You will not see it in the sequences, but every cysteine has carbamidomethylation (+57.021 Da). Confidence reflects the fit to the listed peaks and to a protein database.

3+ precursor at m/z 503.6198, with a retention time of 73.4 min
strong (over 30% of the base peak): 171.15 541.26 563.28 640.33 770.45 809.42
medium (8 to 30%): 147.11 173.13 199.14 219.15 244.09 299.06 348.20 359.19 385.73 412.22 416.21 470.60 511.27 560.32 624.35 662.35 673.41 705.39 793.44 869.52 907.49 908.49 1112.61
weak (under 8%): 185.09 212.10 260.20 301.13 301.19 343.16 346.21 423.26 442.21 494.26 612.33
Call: VPSLNEVPLHYLK
Conf.: very high, 99%
Next best: none
Theoretical neutral mass: 1507.8399 Da
Backbone bonds with an ion: 9 of 12
Neutral mass: 1507.838 Da
Order not fixed by the main ion series: P2-L4, N5-E6
Peak labels: y1 at 147.11; y2 at 260.20; y3 at 423.26; y4 at 560.32; y5 at 673.41; y6 at 770.45; y6++ at 385.73; y7 at 869.52; y9 at 1112.61; y12++ at 705.39; y12+++ at 470.60; b6 at 640.33; b5-NH3 at 494.26; a6 at 612.33; int(NEV) at 343.16; int(PLH) at 348.20; int(PSLN) at 412.22; int(PSLNE) at 541.26; int(PLHYL) at 624.35

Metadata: Sample species: Homo sapiens. Experimental condition: strain: NB4; material: cells; medium: RPMI-1640; method: label-free nanoLC-MS/MS, Q Exactive, Top10 HCD. The peptide ions were fragmented by HCD.